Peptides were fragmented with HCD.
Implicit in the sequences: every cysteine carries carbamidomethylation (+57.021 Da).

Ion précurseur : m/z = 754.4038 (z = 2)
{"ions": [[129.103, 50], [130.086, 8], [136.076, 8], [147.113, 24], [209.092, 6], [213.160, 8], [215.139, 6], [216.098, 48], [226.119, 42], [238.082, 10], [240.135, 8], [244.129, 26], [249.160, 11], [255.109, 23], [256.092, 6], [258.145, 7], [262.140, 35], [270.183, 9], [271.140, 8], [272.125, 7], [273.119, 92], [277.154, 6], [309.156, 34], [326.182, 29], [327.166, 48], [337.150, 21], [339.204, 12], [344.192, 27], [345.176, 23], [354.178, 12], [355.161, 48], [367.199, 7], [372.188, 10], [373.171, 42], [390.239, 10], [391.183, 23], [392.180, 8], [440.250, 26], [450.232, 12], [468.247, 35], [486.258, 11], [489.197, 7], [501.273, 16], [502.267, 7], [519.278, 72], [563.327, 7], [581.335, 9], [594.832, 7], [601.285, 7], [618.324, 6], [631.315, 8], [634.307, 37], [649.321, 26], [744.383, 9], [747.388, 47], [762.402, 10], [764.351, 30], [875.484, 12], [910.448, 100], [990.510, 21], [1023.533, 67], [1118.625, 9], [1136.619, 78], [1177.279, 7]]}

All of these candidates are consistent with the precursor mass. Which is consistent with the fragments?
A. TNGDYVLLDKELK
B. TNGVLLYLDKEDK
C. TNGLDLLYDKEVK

Pick B, TNGVLLYLDKEDK. Per candidate, the matched b and y ions number 3 for A, 12 for B and 3 for C.

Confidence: 99%
Fragment matches: 147.113 is y1, 262.140 is y2, 391.183 is y3, 519.278 is y4, 634.307 is y5, 747.388 is y6, 910.448 is y7, 1023.533 is y8, 1136.619 is y9, 216.098 is b2, 273.119 is b3, 372.188 is b4, 129.103 is y1-H2O, 130.086 is y1-NH3, 244.129 is y2-H2O, 373.171 is y3-H2O, 255.109 is b3-H2O, 256.092 is b3-NH3, 354.178 is b4-H2O, 355.161 is b4-NH3, 468.247 is b5-NH3, 581.335 is b6-NH3, 344.192 is a4, 213.160 is int VL, 240.135 is int KE-H2O, 249.160 is int LY-CO, 258.145 is int KE, 270.183 is int GVL, 271.140 is int NGV, 277.154 is int LY, 390.239 is int LLY, 392.180 is int YLD, 486.258 is int LDKE, 136.076 is imm(Y)